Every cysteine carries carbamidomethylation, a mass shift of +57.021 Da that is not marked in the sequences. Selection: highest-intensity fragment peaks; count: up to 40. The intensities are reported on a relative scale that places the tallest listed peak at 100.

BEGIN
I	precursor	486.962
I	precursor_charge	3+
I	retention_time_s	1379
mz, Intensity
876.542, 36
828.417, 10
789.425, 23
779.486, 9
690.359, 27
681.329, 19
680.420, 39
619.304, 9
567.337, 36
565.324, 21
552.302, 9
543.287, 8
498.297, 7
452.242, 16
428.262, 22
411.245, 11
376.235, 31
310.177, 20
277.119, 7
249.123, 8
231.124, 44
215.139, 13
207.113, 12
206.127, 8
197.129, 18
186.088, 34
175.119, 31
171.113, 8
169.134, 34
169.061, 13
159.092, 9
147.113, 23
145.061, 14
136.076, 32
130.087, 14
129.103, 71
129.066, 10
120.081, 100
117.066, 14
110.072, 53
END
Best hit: LGFKHPVIGVHVR (confident)
Mods: none
Molecular formula: C69H111N21O14
Calculated mass: 1457.8619 Da
Taxon: Mus musculus
Neutral mass: 1457.864 Da
Annotation: 175.119 y1 +R, 411.245 y3 +HV, 206.127 y3++, 567.337 y5 +GV, 680.420 y6 +I, 779.486 y7 +V, 876.542 y8 +P, 171.113 b2 +LG, 428.262 b4-H2O, 565.324 b5-H2O, 169.134 internal PV-CO, 197.129 internal PV, 110.072 imm(H), 120.081 imm(F)

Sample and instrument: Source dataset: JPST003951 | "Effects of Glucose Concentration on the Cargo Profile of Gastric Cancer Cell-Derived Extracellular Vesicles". The sample was taken from Mus musculus. EVs isolated from conditioned media of GAN-KP cells; proteins analysed by LC-MS/MS on a Q Exactive and searched against SwissProt Mus musculus. The sample: strain: GAN-KP gastric cancer cells; material: extracellular vesicles from conditioned medium. The peptides result from digestion with trypsin. Acquisition instrument: Q Exactive.